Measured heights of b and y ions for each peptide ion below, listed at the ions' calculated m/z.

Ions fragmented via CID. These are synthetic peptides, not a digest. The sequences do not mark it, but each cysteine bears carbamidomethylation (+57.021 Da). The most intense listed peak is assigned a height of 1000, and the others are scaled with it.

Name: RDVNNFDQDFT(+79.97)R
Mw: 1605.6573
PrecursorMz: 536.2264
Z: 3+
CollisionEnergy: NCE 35
x: [175.119, 243.127, 272.135, 300.148, 309.618, 356.133, 371.204, 373.683, 431.196, 485.247, 495.225, 503.201, 504.695, 552.739, 561.716, 599.290, 618.228, 626.273, 668.272, 716.780, 746.287, 861.314, 1008.382]
RelativeIntensity: [60, 20, 50, 70, 30, 100, 130, 870, 730, 150, 330, 780, 220, 260, 40, 960, 530, 120, 90, 30, 410, 1000, 20]
ann: ["y1", "b4 2+", "b2", "b5 2+", "y4 2+", "y2", "b3", "b6 2+", "b7 2+", "b4", "b8 2+", "y3", "y7 2+", "b9 2+", "y8 2+", "b5", "y4", "b10 2+", "y10 2+", "b11 2+", "y5", "y6", "y7"]

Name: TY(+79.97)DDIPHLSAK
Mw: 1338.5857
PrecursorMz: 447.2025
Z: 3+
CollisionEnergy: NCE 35
x: [147.113, 218.150, 278.166, 305.182, 326.692, 345.085, 383.235, 418.266, 440.748, 460.112, 461.671, 498.261, 518.213, 555.325, 561.729, 575.138, 597.247, 619.776, 652.378, 688.223, 765.462, 785.275, 922.334]
RelativeIntensity: [80, 20, 260, 70, 740, 300, 1000, 250, 360, 90, 130, 430, 110, 220, 80, 710, 80, 310, 510, 130, 20, 20, 10]
ann: ["y1", "y2", "y5 2+", "y3", "y6 2+", "b2", "y7 2+", "y4", "y8 2+", "b3", "b7 2+", "y9 2+", "b8 2+", "y5", "b9 2+", "b4", "b10 2+", "y10 2+", "y6", "b5", "y7", "b6", "b7"]

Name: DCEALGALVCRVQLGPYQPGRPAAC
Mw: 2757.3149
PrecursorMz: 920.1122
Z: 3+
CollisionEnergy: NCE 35
x: [276.065, 405.107, 418.175, 428.708, 476.145, 558.766, 574.277, 587.277, 589.229, 623.289, 631.298, 643.819, 646.250, 672.824, 707.848, 717.287, 728.351, 736.853, 757.383, 793.395, 821.906, 830.371, 835.433, 856.409, 870.432, 929.440, 951.964, 964.983, 1015.993, 1019.473, 1021.525, 1057.043, 1064.519, 1085.554, 1089.470, 1093.030, 1116.526, 1142.096, 1171.081, 1173.547, 1177.615, 1242.136, 1245.571, 1255.126, 1286.631, 1290.644, 1344.640, 1414.690, 1472.698, 1585.782, 1642.804]
RelativeIntensity: [20, 20, 110, 20, 70, 200, 20, 120, 100, 40, 40, 160, 30, 80, 90, 90, 1000, 170, 70, 450, 240, 130, 150, 160, 50, 40, 190, 410, 760, 30, 310, 180, 20, 910, 30, 20, 230, 290, 590, 400, 120, 120, 30, 80, 110, 170, 110, 40, 90, 120, 60]
ann: ["b2", "b3", "y4", "y8 2+", "b4", "y10 2+", "y5", "y11 2+", "b5", "b11 2+", "y6", "y12 2+", "b6", "b12 2+", "y13 2+", "b7", "y7", "b13 2+", "y14 2+", "b14 2+", "b15 2+", "b8", "y15 2+", "y8", "b16 2+", "b9", "b17 2+", "y17 2+", "b18 2+", "y9", "y18 2+", "y19 2+", "b19 2+", "y20 2+", "b10", "b20 2+", "y10", "y21 2+", "b21 2+", "y11", "y22 2+", "y23 2+", "b11", "b23 2+", "y12", "b24 2+", "b12", "y13", "b13", "b14", "b15"]

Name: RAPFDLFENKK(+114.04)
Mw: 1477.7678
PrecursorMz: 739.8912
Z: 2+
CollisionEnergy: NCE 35
x: [228.146, 261.156, 325.198, 350.692, 389.251, 390.206, 424.227, 472.267, 503.294, 504.261, 545.769, 577.796, 587.294, 609.817, 626.322, 632.336, 661.841, 700.378, 779.405, 847.446, 892.489, 976.489, 1007.516, 1090.532, 1154.584, 1218.627, 1251.637, 1322.674]
RelativeIntensity: [20, 60, 40, 10, 130, 30, 10, 70, 210, 50, 30, 20, 1000, 110, 240, 150, 50, 370, 140, 370, 640, 390, 80, 230, 30, 40, 100, 40]
ann: ["b2", "y1", "b3", "b6 2+", "y2", "y5 2+", "b7 2+", "b4", "y3", "y7 2+", "b9 2+", "y8 2+", "b5", "b10 2+", "y9 2+", "y4", "y10 2+", "b6", "y5", "b7", "y6", "b8", "y7", "b9", "y8", "b10", "y9", "y10"]

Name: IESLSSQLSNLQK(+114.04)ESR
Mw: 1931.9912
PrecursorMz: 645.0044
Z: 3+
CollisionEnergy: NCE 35
x: [243.134, 262.151, 317.169, 330.166, 381.199, 391.194, 437.741, 443.250, 494.762, 530.282, 538.278, 594.820, 617.314, 633.331, 658.849, 702.365, 745.882, 761.390, 771.910, 802.424, 836.431, 858.457, 874.474, 879.947, 910.461, 945.489, 988.517, 1059.532, 1075.549, 1188.633, 1300.674]
RelativeIntensity: [410, 90, 10, 90, 50, 90, 90, 40, 70, 40, 90, 130, 30, 540, 60, 380, 1000, 110, 20, 90, 130, 40, 30, 10, 450, 20, 30, 20, 60, 10, 10]
ann: ["b2", "y2", "y4 2+", "b3", "y5 2+", "y3", "y6 2+", "b4", "y7 2+", "b5", "y8 2+", "y9 2+", "b6", "y4", "y10 2+", "y11 2+", "y12 2+", "y5", "b13 2+", "y13 2+", "b14 2+", "b8", "y6", "b15 2+", "y15 2+", "b9", "y7", "b10", "y8", "y9", "b12"]

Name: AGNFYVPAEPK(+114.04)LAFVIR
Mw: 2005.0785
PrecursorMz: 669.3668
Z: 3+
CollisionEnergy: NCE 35
x: [243.109, 288.203, 359.734, 387.271, 390.177, 480.803, 529.329, 534.340, 553.241, 593.851, 605.377, 629.369, 644.820, 652.309, 677.896, 701.362, 718.461, 727.430, 736.880, 749.362, 808.962, 810.414, 820.399, 859.949, 882.496, 916.491, 939.517, 949.441, 960.599, 968.028, 1057.652, 1186.694, 1354.784]
RelativeIntensity: [80, 30, 30, 40, 130, 30, 1000, 150, 130, 80, 160, 50, 80, 340, 830, 50, 130, 500, 30, 20, 700, 50, 50, 30, 210, 10, 30, 100, 50, 50, 140, 20, 10]
ann: ["b3", "y2", "y6 2+", "y3", "b4", "y7 2+", "y8 2+", "y4", "b5", "y9 2+", "y5", "y10 2+", "b11 2+", "b6", "y11 2+", "b12 2+", "y6", "y12 2+", "b13 2+", "b7", "y13 2+", "b14 2+", "b8", "b15 2+", "y14 2+", "b16 2+", "y15 2+", "b9", "y7", "y16 2+", "y8", "y9", "y11"]

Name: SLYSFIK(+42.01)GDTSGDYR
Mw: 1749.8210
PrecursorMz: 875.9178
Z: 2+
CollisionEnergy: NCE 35
x: [338.182, 364.187, 451.219, 453.209, 510.231, 520.736, 577.278, 597.263, 598.287, 650.812, 694.328, 698.310, 711.371, 775.860, 813.337, 870.359, 881.477, 938.498, 1040.464, 1053.525, 1153.548, 1154.573, 1241.605, 1298.626, 1300.617, 1387.649, 1413.653, 1550.712, 1576.717]
RelativeIntensity: [550, 40, 30, 50, 170, 10, 20, 240, 100, 40, 140, 790, 200, 420, 250, 200, 60, 100, 1000, 160, 470, 270, 110, 30, 170, 210, 180, 30, 60]
ann: ["y2", "b3", "b4", "y3", "y4", "y9 2+", "y10 2+", "y5", "b5", "y11 2+", "y12 2+", "y6", "b6", "y13 2+", "y7", "y8", "b7", "b8", "y9", "b9", "y10", "b10", "b11", "b12", "y11", "y12", "b13", "y13", "b14"]

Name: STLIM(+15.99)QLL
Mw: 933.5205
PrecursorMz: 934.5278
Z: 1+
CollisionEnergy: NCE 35
x: [373.245, 415.255, 520.280, 562.291, 633.364, 690.349, 746.448, 803.433, 847.496]
RelativeIntensity: [20, 20, 170, 80, 80, 140, 20, 1000, 20]
ann: ["y3", "b4", "y4", "b5", "y5", "b6", "y6", "b7", "y7"]

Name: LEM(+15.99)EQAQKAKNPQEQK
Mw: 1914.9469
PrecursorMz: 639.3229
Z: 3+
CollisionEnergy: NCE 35
x: [243.134, 275.171, 315.166, 372.188, 390.169, 404.214, 436.235, 471.754, 519.212, 523.253, 532.273, 535.801, 587.300, 599.831, 629.325, 644.322, 692.848, 699.378, 718.308, 743.368, 763.900, 821.399, 837.417, 846.366, 871.463, 885.428, 901.939, 1045.498, 1070.595]
RelativeIntensity: [140, 90, 30, 30, 50, 10, 40, 50, 40, 20, 20, 250, 110, 220, 550, 20, 100, 340, 80, 50, 680, 330, 1000, 40, 10, 110, 220, 30, 20]
ann: ["b2", "y2", "y5 2+", "y6 2+", "b3", "y3", "y7 2+", "y8 2+", "b4", "b9 2+", "y4", "y9 2+", "b10 2+", "y10 2+", "y5", "b11 2+", "b12 2+", "y12 2+", "b6", "y6", "y13 2+", "b14 2+", "y14 2+", "b7", "y7", "b15 2+", "y15 2+", "b9", "y9"]

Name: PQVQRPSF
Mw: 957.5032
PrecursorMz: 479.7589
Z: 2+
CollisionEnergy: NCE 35
x: [166.086, 226.119, 253.118, 253.640, 325.187, 350.171, 367.203, 397.219, 431.233, 453.246, 506.272, 609.347, 634.331, 733.399, 793.432, 861.458]
RelativeIntensity: [203, 542, 169, 34, 288, 153, 34, 271, 17, 85, 153, 136, 339, 1000, 102, 85]
ann: ["y1", "b2", "y2", "y4 2+", "b3", "y3", "y6 2+", "b7 2+", "y7 2+", "b4", "y4", "b5", "y5", "y6", "b7", "y7"]

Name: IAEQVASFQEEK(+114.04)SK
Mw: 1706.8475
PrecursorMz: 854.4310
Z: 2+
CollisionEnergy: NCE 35
x: [314.171, 442.230, 476.283, 541.298, 548.767, 584.286, 605.325, 612.335, 633.820, 697.849, 699.367, 734.368, 762.370, 797.889, 846.436, 862.427, 974.494, 1009.495, 1096.527, 1103.537, 1167.564, 1232.579, 1266.632, 1394.691, 1474.717, 1523.734, 1561.749]
RelativeIntensity: [30, 70, 120, 150, 10, 30, 150, 120, 20, 60, 50, 170, 160, 160, 20, 90, 60, 330, 760, 50, 1000, 40, 240, 30, 90, 10, 30]
ann: ["b3", "b4", "y3", "b5", "y8 2+", "y9 2+", "y4", "b6", "y10 2+", "y11 2+", "b7", "y5", "y12 2+", "y13 2+", "b8", "y6", "b9", "y7", "y8", "b10", "y9", "b11", "y10", "y11", "b12", "y12", "b13"]